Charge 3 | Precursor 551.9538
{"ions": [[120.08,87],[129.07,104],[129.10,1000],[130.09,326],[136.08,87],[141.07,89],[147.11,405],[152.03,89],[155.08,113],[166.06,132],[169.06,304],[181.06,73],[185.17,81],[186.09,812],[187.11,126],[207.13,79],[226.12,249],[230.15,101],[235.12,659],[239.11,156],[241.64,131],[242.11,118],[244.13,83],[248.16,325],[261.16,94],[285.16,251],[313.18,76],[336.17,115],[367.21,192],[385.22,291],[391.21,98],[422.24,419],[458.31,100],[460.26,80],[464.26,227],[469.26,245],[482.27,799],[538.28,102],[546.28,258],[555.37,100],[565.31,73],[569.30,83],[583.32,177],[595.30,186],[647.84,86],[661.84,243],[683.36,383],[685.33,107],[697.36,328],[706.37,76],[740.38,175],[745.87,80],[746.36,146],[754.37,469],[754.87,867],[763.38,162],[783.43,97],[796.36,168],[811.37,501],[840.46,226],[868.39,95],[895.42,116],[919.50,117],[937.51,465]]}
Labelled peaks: 120.08: imm(F) | 129.10: y1-H2O | 130.09: y1-NH3 | 136.08: imm(Y) | 147.11: y1 | 244.13: y2-NH3 | 261.16: y2 | 385.22: y7-NH3²⁺ | 391.21: b3 | 422.24: y8²⁺ | 460.26: y4 | 538.28: b4 | 546.28: precursor-NH3³⁺ | 569.30: b10²⁺ | 595.30: b5 | 661.84: b12²⁺ | 697.36: b13²⁺ | 740.38: y14-H2O²⁺ | 745.87: b14-NH3²⁺ | 754.37: b14²⁺ | 811.37: b7 | 868.39: b8
Leading candidate: RAYFGTDGIRGQANK (99%)
Mods: none | Chemical formula: C71H112N24O22 | Intensity explained: 38% | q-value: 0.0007 | From protein: Phosphoglucosamine mutase (glmM, B8GXK7) | Taxon: Caulobacter vibrioides

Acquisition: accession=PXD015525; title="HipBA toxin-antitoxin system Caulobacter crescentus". Sample species: Caulobacter vibrioides NA1000. Sample conditions: strain: NA1000; material: cells; genotype: wild type; time: exponential phase; medium: PYE; extract: SCX fraction, IMAC phosphopeptide enrichment. The protease here was trypsin. Note that the data were acquired on Q Exactive with HCD fragmentation.